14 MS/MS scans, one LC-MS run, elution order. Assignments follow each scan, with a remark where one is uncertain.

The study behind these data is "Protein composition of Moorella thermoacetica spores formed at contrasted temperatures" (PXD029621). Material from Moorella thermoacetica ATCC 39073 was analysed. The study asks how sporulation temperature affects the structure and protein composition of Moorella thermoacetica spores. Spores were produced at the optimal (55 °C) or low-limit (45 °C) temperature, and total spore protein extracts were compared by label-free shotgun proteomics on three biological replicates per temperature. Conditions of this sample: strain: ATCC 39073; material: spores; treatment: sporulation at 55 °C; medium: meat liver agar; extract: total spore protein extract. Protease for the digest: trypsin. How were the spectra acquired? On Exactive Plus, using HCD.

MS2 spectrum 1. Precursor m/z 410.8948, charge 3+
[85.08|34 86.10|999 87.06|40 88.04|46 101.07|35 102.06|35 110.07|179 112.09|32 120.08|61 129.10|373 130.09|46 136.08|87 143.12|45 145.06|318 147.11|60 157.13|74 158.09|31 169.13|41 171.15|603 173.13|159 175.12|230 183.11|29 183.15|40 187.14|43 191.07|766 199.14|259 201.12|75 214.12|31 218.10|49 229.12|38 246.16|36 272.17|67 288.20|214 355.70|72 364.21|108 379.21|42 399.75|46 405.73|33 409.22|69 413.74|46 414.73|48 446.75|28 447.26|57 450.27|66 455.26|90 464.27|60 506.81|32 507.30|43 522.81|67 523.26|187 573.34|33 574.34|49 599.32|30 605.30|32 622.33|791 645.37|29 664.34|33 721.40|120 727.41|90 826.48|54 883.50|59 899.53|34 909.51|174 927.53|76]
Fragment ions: {"imm(L/I)": 86.10, "imm(D)": 88.04, "imm(E)": 102.06, "imm(R-NH3)": 112.09, "y2": 191.07, "b6-NH3(2+)": 355.70, "b6(2+)": 364.21, "b7(2+)": 413.74, "b8-H2O(2+)": 455.26, "b8(2+)": 464.27, "b6": 727.41, "b7": 826.48, "a8": 899.53, "b8-H2O": 909.51, "b8": 927.53}
Rank 1: KVVREDVTIDG - high, 90%
Intensity explained: 34%
Cleavages seen: 4 of 10
Likely co-fragmented peptide: VVVNYAR, charge 2, m/z 410.74; its peaks: y1 175.12, b2 199.14, y2 246.16, y3 409.22, y4 523.26, y5 622.33, y6 721.40

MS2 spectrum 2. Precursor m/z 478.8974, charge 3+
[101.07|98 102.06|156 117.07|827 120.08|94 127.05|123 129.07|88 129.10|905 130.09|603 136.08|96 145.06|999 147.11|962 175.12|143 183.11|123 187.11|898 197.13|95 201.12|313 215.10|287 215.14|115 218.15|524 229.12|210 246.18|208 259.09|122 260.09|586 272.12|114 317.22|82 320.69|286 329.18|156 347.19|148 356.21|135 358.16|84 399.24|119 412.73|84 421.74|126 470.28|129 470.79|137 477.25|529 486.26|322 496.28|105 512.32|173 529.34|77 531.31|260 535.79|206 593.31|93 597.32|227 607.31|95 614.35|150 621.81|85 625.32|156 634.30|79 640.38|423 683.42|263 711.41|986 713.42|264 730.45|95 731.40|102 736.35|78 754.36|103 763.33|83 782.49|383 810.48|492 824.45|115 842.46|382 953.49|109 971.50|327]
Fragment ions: {"a1": 102.06, "y1": 175.12, "a2": 215.14, "y6": 634.30, "y7": 763.33}
Rank 1: EIATEKEMADAAR - low, 55% / LVYEAM(ox)AYQMAK selected as M+1 - very low, 5%
The evidence is split between these peptides.
Likely co-fragmented peptide: RLELQAVK, charge 2, m/z 478.80; its peaks: y1 147.11, y2 246.18, b3 399.24, b4 512.32, b5 640.38, b6 711.41, b7 810.48

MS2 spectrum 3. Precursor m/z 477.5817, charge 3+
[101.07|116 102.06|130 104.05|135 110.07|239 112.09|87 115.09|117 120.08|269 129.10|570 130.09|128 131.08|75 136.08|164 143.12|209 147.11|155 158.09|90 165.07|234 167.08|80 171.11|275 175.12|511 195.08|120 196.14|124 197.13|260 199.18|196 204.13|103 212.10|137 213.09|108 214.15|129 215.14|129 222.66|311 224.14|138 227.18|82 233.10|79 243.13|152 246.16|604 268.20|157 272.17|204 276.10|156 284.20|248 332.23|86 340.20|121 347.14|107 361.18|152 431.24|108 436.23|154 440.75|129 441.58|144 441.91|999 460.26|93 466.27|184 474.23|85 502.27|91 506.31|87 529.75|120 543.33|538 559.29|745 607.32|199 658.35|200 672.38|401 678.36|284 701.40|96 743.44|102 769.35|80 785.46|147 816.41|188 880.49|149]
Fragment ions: {"a1": 101.07, "imm(E)": 102.06, "imm(M)": 104.05, "y1-H2O": 129.10, "y1-NH3": 130.09, "y1": 147.11, "y2": 204.13, "a2": 214.15, "b2-H2O": 224.14, "y5(2+)": 272.17, "y3": 332.23, "b4-H2O": 466.27, "y9(2+)": 474.23, "y10-H2O(2+)": 529.75, "y5": 543.33, "y7": 701.40, "b7-H2O": 769.35}
Rank 1: QLIEMDGTPNKGK - very high, 99%
Intensity explained: 23%
Cleavages seen: 6 of 12
Likely co-fragmented peptide: AVILGAGGAAR, charge 2, m/z 478.29; its peaks: b2 171.11, y1 175.12, y2 246.16, b3 284.20, y5 431.24, y6 502.27, y7 559.29, y8 672.38, y9 785.46

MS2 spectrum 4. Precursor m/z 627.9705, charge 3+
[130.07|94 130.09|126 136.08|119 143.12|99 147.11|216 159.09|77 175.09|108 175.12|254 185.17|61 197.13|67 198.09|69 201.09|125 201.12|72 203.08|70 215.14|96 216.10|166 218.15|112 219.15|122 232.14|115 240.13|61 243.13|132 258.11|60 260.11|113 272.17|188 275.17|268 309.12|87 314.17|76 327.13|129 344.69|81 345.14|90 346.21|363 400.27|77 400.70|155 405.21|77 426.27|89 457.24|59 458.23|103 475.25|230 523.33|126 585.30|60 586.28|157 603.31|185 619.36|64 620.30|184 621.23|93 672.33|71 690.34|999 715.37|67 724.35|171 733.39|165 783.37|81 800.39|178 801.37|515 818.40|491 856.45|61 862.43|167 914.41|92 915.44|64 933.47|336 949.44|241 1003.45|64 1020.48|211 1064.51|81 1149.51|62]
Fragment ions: {"y1-NH3": 130.09, "y1": 147.11, "AM-CO internal": 175.09, "SQ-H2O internal": 198.09, "EA internal": 201.09, "y2-NH3": 201.12, "AM internal": 203.08, "LE-CO internal": 215.14, "SQ internal": 216.10, "y2": 218.15, "LE internal": 243.13, "QE internal": 258.11, "MQ internal": 260.11, "y3": 275.17, "LEA internal": 314.17, "ESQ-H2O internal": 327.13, "ESQ internal": 345.14, "y4": 346.21, "y8-H2O(2+)": 400.70, "b3": 405.21, "y5-H2O": 457.24, "y5": 475.25, "y6-H2O": 585.30, "y6-NH3": 586.28, "y6": 603.31, "b5": 620.30, "y7-H2O": 672.33, "y7": 690.34, "b6": 733.39, "y8-H2O": 800.39, "y8-NH3": 801.37, "y8": 818.40, "b7": 862.43, "b8": 933.47, "y9": 949.44, "y10-NH3": 1003.45, "y10": 1020.48, "b9": 1064.51, "y11": 1149.51}
Rank 1: FKESQLEAMQSQEAGAK - very high, 99%
Intensity explained: 74%
Cleavages seen: 13 of 16

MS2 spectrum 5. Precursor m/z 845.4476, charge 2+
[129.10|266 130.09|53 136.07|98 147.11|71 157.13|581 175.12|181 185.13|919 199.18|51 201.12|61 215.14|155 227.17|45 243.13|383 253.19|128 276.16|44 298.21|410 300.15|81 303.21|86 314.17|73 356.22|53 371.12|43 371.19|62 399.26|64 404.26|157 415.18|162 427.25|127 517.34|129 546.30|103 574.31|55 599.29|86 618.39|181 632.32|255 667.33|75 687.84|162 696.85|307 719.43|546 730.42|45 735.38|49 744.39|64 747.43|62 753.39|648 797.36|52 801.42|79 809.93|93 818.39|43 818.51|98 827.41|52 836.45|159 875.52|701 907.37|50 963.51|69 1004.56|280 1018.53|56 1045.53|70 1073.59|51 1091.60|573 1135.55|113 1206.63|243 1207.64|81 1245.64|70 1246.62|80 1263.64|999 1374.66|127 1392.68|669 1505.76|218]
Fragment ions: {"y1-H2O": 129.10, "y1-NH3": 130.09, "y1": 147.11, "a2": 157.13, "b2": 185.13, "LL-CO internal": 199.18, "VT internal": 201.12, "TL internal": 215.14, "LL internal": 227.17, "LE internal": 243.13, "b3": 298.21, "LEG internal": 300.15, "y2": 303.21, "LLE internal": 356.22, "a4": 399.26, "y3": 404.26, "LEGD internal": 415.18, "b4": 427.25, "y4": 517.34, "y10(2+)": 546.30, "b6": 599.29, "y5": 618.39, "y12(2+)": 632.32, "y13-H2O(2+)": 687.84, "y13(2+)": 696.85, "y6": 719.43, "y14(2+)": 753.39, "b8-H2O": 797.36, "y15-NH3(2+)": 801.42, "y15(2+)": 809.93, "y7": 818.51, "prec-H2O(2+)": 836.45, "y8": 875.52, "y9": 1004.56, "y10-H2O": 1073.59, "y10": 1091.60, "y11": 1206.63, "y12-H2O": 1245.64, "y12-NH3": 1246.62, "y12": 1263.64, "y13-H2O": 1374.66, "y13": 1392.68, "y14": 1505.76}
Rank 1: ALLEGDSEGVTTLTRK - high, 90%
Intensity explained: 88%
Cleavages seen: 15 of 15

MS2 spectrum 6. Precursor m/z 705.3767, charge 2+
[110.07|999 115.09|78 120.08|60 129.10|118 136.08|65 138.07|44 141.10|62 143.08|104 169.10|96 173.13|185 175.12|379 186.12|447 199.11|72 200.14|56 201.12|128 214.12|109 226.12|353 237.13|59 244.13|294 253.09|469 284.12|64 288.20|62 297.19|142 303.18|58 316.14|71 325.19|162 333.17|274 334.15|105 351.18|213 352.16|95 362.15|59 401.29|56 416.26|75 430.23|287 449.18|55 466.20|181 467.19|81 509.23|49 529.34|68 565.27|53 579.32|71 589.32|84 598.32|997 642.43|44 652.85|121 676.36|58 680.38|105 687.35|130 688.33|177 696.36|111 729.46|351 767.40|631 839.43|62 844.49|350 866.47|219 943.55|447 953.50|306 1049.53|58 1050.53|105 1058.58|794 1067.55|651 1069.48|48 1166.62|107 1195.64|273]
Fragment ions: {"a2": 115.09, "imm(Y)": 136.08, "b2": 143.08, "y1": 175.12, "b3-H2O": 226.12, "b3": 244.13, "y2": 303.18, "b4-H2O": 325.19, "y3": 416.26, "y4": 579.32, "prec-H2O(2+)": 696.36, "y6": 767.40, "y7": 866.47, "y8": 953.50, "y9-H2O": 1049.53, "y9-NH3": 1050.53, "y9": 1067.55, "y10": 1166.62}
Rank 1: AATVNSVSTYLQR - high, 90%
Intensity explained: 30%
Cleavages seen: 10 of 12
Likely co-fragmented peptide: NVHDVDSLQLIR, charge 2, m/z 704.88; its peaks: b2 214.12, y2 288.20, b3 351.18, y3 401.29, b4 466.20, y4 529.34, b5 565.27, y5 642.43, y6 729.46, y7 844.49, y8 943.55, y9 1058.58, y10 1195.64

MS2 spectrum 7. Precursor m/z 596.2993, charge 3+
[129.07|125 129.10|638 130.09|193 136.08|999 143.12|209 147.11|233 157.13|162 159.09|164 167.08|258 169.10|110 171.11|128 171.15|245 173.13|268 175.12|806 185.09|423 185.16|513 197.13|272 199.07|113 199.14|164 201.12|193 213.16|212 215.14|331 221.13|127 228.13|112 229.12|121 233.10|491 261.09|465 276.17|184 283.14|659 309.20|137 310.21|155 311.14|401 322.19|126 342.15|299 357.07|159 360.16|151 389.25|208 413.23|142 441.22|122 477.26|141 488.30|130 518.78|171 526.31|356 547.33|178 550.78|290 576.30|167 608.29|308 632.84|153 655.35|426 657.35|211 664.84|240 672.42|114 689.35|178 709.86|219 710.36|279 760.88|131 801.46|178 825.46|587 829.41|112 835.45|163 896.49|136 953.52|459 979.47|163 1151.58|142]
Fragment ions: {"y1": 175.12, "a2": 233.10, "b2": 261.09, "y2": 276.17, "b3-H2O": 342.15, "b3": 360.16, "y3": 389.25, "b4-H2O": 441.22, "y9(2+)": 477.26, "y10-CH4SO(2+)": 518.78, "y4": 526.31, "y10(2+)": 550.78, "y11-CH4SO(2+)": 576.30, "y11(2+)": 608.29, "y12-CH4SO(2+)": 632.84, "y5": 655.35, "y12(2+)": 664.84, "y7": 825.46, "y8": 896.49, "y9": 953.52, "y11-CH4SO": 1151.58}
Rank 1: EMVVLDM(ox)GAGIEHLTR - very high, 99%
Intensity explained: 38%
Cleavages seen: 13 of 15

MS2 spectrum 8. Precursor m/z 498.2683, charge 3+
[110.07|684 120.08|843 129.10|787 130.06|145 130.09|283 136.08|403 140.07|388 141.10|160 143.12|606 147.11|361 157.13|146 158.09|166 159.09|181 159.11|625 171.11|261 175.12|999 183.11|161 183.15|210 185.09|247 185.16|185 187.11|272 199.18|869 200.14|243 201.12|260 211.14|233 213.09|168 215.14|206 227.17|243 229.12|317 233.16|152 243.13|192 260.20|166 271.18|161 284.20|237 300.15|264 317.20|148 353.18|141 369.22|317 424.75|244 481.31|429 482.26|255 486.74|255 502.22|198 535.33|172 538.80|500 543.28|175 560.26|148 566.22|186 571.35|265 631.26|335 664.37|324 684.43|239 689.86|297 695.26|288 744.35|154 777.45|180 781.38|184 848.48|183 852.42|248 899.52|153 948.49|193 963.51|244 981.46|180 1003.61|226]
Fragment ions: {"y1-H2O": 129.10, "y1-NH3": 130.09, "y1": 147.11, "b2-H2O": 213.09, "y7(2+)": 424.75, "y8(2+)": 482.26, "y4": 535.33, "y9(2+)": 538.80, "y5": 664.37, "y6": 777.45, "y7": 848.48, "y8-CH4SO": 899.52, "y8": 963.51}
Rank 1: ETSVLDALELM(ox)KK - very high, 99%
Intensity explained: 21%
Cleavages seen: 7 of 12

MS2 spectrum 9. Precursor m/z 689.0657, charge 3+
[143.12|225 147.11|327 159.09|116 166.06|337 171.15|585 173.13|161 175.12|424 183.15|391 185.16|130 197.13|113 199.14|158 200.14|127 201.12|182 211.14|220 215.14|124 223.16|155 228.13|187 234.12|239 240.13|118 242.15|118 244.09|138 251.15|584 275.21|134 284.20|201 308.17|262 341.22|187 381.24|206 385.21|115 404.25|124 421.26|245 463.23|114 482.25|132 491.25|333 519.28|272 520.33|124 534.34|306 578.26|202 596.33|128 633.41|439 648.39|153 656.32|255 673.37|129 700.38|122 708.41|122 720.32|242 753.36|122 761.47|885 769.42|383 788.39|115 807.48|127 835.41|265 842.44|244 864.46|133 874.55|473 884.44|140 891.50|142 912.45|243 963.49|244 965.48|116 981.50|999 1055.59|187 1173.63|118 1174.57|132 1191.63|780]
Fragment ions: {"y1": 147.11, "LP-CO internal": 183.15, "VQ-CO internal": 200.14, "LP internal": 211.14, "a2": 223.16, "VQ internal": 228.13, "QL internal": 242.15, "b2": 251.15, "y2": 275.21, "GIL internal": 284.20, "b3": 308.17, "LVQ internal": 341.22, "b7(2+)": 381.24, "y6(2+)": 385.21, "y3": 404.25, "b4": 421.26, "LPDH internal": 463.23, "y8-H2O(2+)": 482.25, "y8(2+)": 491.25, "y4": 519.28, "b5": 534.34, "PDHID internal": 578.26, "y10(2+)": 596.33, "b6": 633.41, "PLPDHI internal": 673.37, "b13-H2O(2+)": 708.41, "b7": 761.47, "y6": 769.42, "b8": 874.55, "y7": 884.44, "y8-H2O": 963.49, "y8": 981.50, "y10-H2O": 1173.63, "y10": 1191.63}
Rank 1: IHGILVQLPLPDHIDEKK - very high, 99%
Intensity explained: 63%
Cleavages seen: 14 of 17
Protein: Bifunctional protein FolD (folD, Q2RIB4)

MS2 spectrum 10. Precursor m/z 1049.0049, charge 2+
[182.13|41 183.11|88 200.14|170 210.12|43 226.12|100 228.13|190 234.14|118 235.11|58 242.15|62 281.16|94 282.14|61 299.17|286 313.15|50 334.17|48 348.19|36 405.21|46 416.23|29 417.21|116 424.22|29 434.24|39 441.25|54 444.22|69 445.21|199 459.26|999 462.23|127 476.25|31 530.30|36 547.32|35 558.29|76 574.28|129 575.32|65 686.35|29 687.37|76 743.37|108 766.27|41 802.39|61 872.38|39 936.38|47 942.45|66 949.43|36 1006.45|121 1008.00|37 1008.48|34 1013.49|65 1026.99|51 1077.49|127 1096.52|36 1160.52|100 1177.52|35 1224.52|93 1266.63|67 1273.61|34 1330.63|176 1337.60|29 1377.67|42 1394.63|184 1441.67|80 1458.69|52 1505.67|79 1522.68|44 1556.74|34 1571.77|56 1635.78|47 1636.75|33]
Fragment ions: {"a2": 200.14, "b2-H2O": 210.12, "PQ internal": 226.12, "b2": 228.13, "y2": 234.14, "AY internal": 235.11, "LQ internal": 242.15, "b3-H2O": 281.16, "b3-NH3": 282.14, "b3": 299.17, "PQS internal": 313.15, "VAY internal": 334.17, "AYL internal": 348.19, "YLQ internal": 405.21, "a4": 434.24, "y4-H2O": 441.25, "b4-H2O": 444.22, "b4-NH3": 445.21, "y4": 459.26, "b4": 462.23, "AYLQ internal": 476.25, "a5": 547.32, "b5-NH3": 558.29, "y5": 574.28, "b5": 575.32, "b6-NH3": 686.35, "y6": 687.37, "b7-NH3": 743.37, "y7": 802.39, "y9-CH4SO": 942.45, "y8": 949.43, "y9": 1006.45, "y10-CH4SO": 1013.49, "y10": 1077.49, "y11-CH4SO": 1160.52, "y11": 1224.52, "y12-CH4SO": 1273.61, "y13-CH4SO": 1330.63, "y12": 1337.60, "y13": 1394.63, "y14-CH4SO": 1458.69, "y14-NH3": 1505.67, "y14": 1522.68, "y15-CH4SO": 1571.77, "y15": 1635.78}
Rank 1: QVAYLQGLM(ox)AGM(ox)DLDPQSK - very high, 99%
Intensity explained: 84%
Cleavages seen: 15 of 18

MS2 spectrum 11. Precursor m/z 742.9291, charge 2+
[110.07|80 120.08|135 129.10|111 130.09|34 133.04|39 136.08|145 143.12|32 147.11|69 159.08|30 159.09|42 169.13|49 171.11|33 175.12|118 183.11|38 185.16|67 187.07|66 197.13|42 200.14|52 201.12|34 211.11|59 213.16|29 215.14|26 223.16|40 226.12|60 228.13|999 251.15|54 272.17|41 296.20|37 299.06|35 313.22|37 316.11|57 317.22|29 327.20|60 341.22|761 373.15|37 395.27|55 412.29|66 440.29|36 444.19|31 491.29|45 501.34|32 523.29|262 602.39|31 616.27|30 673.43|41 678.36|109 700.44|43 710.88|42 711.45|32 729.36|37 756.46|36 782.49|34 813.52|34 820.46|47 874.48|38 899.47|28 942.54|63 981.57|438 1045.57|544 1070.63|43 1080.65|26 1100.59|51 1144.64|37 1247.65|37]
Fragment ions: {"y1-H2O": 129.10, "y1-NH3": 130.09, "LG-CO internal": 143.12, "y1": 147.11, "VP-CO internal": 169.13, "LG internal": 171.11, "LV-CO internal": 185.16, "VP internal": 197.13, "a2": 200.14, "b2-NH3": 211.11, "LV internal": 213.16, "PQ internal": 226.12, "b2": 228.13, "a3": 313.22, "y3": 317.22, "NLV internal": 327.20, "b3": 341.22, "PQM(ox) internal": 373.15, "y4-H2O": 412.29, "b4": 440.29, "PQM(ox)A internal": 444.19, "y10-CH4SO(2+)": 491.29, "y5": 501.34, "y10(2+)": 523.29, "y6": 602.39, "PQM(ox)ATA internal": 616.27, "y7": 673.43, "y8-CH4SO": 756.46, "y8": 820.46, "y10-CH4SO": 981.57, "y10": 1045.57, "y11": 1144.64}
Rank 1: LNLVPQM(ox)ATALGLK - very high, 99%
Intensity explained: 71%
Cleavages seen: 9 of 13
Protein: AMP-dependent synthetase and ligase (Moth_0503, Q2RL56)

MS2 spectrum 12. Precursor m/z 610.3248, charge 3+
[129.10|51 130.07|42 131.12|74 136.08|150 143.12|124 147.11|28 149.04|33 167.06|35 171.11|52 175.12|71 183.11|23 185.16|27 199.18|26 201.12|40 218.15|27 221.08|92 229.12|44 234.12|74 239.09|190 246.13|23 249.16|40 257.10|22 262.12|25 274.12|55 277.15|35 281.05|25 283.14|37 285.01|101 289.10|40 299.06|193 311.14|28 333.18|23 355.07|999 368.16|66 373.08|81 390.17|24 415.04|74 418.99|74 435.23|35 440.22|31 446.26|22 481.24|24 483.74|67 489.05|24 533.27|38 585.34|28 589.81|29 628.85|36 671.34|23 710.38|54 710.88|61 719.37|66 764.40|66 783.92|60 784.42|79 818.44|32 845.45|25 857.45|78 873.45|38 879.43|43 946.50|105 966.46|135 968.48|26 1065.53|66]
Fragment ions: {"imm(Y)": 136.08, "a2": 143.12, "b2": 171.11, "y1": 175.12, "GFY internal": 368.16, "y3": 435.23, "y8(2+)": 440.22, "LGFY internal": 481.24, "y9(2+)": 483.74, "y10(2+)": 533.27, "y11(2+)": 589.81, "y12(2+)": 671.34, "y7": 764.40, "y8": 879.43, "y9": 966.46, "y10": 1065.53}
Rank 1: GILGFYLVSDGGSKPYR - very high, 99%
Intensity explained: 23%
Cleavages seen: 9 of 16

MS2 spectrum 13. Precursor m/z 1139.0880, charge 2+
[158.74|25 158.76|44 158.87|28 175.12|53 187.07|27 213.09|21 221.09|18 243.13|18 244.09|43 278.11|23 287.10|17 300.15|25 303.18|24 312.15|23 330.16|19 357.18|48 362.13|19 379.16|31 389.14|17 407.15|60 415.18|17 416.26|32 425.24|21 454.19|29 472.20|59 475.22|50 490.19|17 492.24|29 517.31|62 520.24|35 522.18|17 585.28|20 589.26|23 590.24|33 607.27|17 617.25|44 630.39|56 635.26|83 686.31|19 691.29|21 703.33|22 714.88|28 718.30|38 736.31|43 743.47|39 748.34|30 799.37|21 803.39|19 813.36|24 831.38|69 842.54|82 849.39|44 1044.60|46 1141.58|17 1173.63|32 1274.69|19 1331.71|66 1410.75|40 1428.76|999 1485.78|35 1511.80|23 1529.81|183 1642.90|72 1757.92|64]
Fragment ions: {"y1": 175.12, "GE internal": 187.07, "b2": 221.09, "EL internal": 243.13, "GGE internal": 244.09, "b3": 278.11, "GEL internal": 300.15, "y2": 303.18, "DLT-H2O internal": 312.15, "DLT internal": 330.16, "GGEL internal": 357.18, "a4": 379.16, "b4-H2O": 389.14, "b4": 407.15, "GELD internal": 415.18, "y3": 416.26, "PGTES internal": 472.20, "a5": 492.24, "y4": 517.31, "b5": 520.24, "a6": 607.27, "b6-H2O": 617.25, "y5": 630.39, "b6": 635.26, "y13(2+)": 714.88, "y6": 743.47, "b7": 748.34, "b8-H2O": 831.38, "y7": 842.54, "b8": 849.39, "y9": 1044.60, "y10": 1173.63, "y11": 1274.69, "y12": 1331.71, "y13-H2O": 1410.75, "y13": 1428.76, "y14-H2O": 1511.80, "y14": 1529.81, "y15": 1642.90, "y16": 1757.92}
Rank 1: YGGELDLTPGTESDVILTLQR - very high, 99%
Intensity explained: 81%
Cleavages seen: 18 of 20

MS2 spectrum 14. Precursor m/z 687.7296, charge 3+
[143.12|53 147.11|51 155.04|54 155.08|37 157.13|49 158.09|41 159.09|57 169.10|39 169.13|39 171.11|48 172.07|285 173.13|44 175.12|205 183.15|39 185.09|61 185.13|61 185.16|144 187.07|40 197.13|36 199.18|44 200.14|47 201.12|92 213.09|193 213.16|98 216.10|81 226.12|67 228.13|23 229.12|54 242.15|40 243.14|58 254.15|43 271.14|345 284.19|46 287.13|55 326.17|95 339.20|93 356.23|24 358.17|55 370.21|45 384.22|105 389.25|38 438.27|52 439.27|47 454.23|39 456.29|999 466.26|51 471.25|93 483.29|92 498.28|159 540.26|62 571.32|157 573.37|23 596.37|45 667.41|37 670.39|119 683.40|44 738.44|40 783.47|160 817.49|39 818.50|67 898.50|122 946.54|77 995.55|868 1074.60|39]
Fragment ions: {"b2-NH3": 155.04, "IA-CO internal": 157.13, "y1-NH3": 158.09, "PA internal": 169.10, "b2": 172.07, "y1": 175.12, "PD-CO internal": 185.09, "IA internal": 185.13, "VI-CO internal": 185.16, "NI-CO internal": 200.14, "DL-CO internal": 201.12, "PD internal": 213.09, "VI internal": 213.16, "TN internal": 216.10, "NI internal": 228.13, "DL internal": 229.12, "a3": 243.14, "b3": 271.14, "VIA internal": 284.19, "ATN internal": 287.13, "IPD internal": 326.17, "a4": 356.23, "AATN internal": 358.17, "b4": 384.22, "y4-NH3": 439.27, "y4": 456.29, "b5-NH3": 466.26, "b5": 483.29, "y9(2+)": 498.28, "PDLVD internal": 540.26, "y5": 571.32, "b6": 596.37, "b7": 667.41, "y6": 670.39, "b8": 738.44, "y7": 783.47, "y8": 898.50, "y9": 995.55}
Rank 1: GNVIVIAATNIPDLVDPALR - very high, 99%
Intensity explained: 80%
Cleavages seen: 14 of 19